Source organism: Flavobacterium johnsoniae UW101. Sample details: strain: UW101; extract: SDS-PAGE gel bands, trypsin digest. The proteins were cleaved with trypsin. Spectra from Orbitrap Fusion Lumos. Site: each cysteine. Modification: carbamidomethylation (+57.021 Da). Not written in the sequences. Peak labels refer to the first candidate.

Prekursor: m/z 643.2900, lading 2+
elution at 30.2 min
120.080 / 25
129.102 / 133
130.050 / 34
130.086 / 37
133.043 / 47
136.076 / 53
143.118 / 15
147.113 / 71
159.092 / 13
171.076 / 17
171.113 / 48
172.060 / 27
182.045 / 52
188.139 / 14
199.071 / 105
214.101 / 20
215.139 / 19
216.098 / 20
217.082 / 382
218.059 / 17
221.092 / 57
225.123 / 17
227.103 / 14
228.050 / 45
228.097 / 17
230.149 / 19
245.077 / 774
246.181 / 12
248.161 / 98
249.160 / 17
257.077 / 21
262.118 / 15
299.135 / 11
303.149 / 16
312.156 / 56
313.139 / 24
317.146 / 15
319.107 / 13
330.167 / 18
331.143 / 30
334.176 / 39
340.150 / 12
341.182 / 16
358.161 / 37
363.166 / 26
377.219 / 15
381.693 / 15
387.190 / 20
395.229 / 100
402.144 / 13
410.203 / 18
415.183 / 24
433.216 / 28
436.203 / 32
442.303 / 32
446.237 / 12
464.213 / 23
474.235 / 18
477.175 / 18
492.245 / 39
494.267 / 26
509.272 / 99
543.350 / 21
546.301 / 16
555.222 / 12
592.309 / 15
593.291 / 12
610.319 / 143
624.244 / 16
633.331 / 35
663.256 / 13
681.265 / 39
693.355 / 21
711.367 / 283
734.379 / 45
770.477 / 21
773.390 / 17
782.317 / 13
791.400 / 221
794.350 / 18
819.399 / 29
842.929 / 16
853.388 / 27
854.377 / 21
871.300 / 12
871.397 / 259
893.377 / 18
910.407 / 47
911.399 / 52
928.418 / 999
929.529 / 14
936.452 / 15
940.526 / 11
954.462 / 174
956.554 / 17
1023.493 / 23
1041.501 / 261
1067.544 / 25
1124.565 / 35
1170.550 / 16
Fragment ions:
y1 147.113
y2 248.161
y3 395.229
y4 509.272
y5 610.319
y6 711.367
y7 871.397
y7++ 436.203
y8 928.418
y9 1041.501
y10 1170.550
b2 245.077
b3 358.161
b4 415.183
y1-H2O 129.102
y1-NH3 130.086
y2-H2O 230.149
y3-H2O 377.219
y4-NH3 492.245
y5-H2O 592.309
y5-NH3 593.291
y6-H2O 693.355
y7-H2O 853.388
y7-NH3 854.377
y8-H2O 910.407
y8-NH3 911.399
y9-H2O 1023.493
b2-NH3 228.050
b3-H2O 340.150
a2 217.082
a3 330.167
a4 387.190
internal LG-CO 143.118
internal LG 171.113
internal TN 216.098
internal GC 218.059
internal NF 262.118
internal TTN-H2O 299.135
internal TTN 317.146
internal GCT 319.107
internal LGC 331.143
internal TNF 363.166
internal TTNF 464.213
internal CTTN 477.175
immonium F 120.080
immonium C(cam) 133.043
Candidate sequences:
1. N(deam)ELGCTTNFTK (almost certain)
Modifications: deamidation on N1
Formula: C53H84N14O21S
Theoretical neutral mass: 1284.5656 Da
Explained intensity: 73%
Backbone bonds with an ion: 10 of 10
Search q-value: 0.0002
Protein match: PKD domain containing protein (Fjoh_0603, A5FMD3)
Residues whose order the peaks leave open: none